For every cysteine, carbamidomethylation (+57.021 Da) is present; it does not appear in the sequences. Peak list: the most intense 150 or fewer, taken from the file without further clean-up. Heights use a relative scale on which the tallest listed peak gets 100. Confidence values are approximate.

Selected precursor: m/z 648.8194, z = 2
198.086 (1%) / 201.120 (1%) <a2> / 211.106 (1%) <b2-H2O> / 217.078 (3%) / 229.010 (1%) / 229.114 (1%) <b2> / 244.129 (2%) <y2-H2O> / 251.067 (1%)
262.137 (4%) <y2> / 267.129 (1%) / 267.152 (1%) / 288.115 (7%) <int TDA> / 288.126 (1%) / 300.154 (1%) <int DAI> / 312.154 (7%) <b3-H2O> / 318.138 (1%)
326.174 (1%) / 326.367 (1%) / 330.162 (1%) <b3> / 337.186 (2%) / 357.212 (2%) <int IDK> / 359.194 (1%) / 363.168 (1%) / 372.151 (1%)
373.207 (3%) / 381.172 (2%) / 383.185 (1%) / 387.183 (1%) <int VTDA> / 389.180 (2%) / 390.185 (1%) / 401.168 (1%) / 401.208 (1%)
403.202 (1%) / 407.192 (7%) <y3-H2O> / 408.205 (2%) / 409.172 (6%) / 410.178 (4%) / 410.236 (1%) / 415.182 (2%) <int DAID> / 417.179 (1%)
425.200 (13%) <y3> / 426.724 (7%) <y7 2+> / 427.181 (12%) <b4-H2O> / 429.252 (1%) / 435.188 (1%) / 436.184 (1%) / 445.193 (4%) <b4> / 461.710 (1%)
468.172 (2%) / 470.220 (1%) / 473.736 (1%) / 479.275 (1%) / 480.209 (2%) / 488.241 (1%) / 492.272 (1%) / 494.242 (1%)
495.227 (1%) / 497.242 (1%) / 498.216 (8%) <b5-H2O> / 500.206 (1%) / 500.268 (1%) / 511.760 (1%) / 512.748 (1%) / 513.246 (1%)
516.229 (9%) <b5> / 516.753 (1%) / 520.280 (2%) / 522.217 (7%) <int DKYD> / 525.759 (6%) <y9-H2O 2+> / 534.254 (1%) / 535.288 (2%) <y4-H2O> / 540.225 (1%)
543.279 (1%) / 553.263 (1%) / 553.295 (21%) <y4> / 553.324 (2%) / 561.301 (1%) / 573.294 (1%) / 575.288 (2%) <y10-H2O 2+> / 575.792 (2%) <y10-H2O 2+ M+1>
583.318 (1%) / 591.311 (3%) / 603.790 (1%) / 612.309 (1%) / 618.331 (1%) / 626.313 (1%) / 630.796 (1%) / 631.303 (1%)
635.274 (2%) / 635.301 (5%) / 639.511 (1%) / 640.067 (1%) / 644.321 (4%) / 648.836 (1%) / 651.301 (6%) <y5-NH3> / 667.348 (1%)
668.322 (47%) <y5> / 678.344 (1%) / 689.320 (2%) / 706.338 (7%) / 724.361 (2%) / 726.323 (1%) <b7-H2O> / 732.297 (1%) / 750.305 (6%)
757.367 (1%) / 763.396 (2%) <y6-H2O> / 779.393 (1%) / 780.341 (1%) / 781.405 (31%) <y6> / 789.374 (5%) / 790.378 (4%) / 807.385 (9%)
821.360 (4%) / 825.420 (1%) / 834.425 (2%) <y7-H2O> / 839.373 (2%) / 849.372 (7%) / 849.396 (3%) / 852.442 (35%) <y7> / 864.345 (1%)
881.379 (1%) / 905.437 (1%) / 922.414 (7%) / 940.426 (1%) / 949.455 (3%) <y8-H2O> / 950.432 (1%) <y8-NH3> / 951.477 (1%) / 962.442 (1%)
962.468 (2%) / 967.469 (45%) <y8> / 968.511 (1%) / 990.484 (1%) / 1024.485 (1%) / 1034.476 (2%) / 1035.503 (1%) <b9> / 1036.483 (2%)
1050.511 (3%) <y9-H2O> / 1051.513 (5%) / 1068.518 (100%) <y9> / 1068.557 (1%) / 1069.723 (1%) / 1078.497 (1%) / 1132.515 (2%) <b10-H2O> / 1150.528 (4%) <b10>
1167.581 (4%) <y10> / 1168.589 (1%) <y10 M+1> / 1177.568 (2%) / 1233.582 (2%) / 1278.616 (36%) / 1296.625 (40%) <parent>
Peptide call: EVTDAIDKYDK
Certainty: firm, 99%
Molecular formula: C56H89N13O22 | Calculated mass: 1295.6245 Da | Mass error: -0.2 ppm | Intensity explained: 67% | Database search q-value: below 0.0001 | Precursor neutral mass: 1295.624 Da | Residues the ladder does not order: none
Likely co-fragmented peptide: ATYIVDGEACAK, charge 2, m/z 649.31; its peaks: y6 635.274, y7 750.305, y8 849.372, b8 849.396

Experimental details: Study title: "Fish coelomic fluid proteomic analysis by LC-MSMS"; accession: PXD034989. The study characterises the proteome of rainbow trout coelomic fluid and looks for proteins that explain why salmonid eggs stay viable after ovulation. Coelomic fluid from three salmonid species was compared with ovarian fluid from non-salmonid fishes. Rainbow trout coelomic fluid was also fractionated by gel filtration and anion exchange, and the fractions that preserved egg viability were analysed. Protein digestion was performed with trypsin. What were the spectra measured on? timsTOF Pro.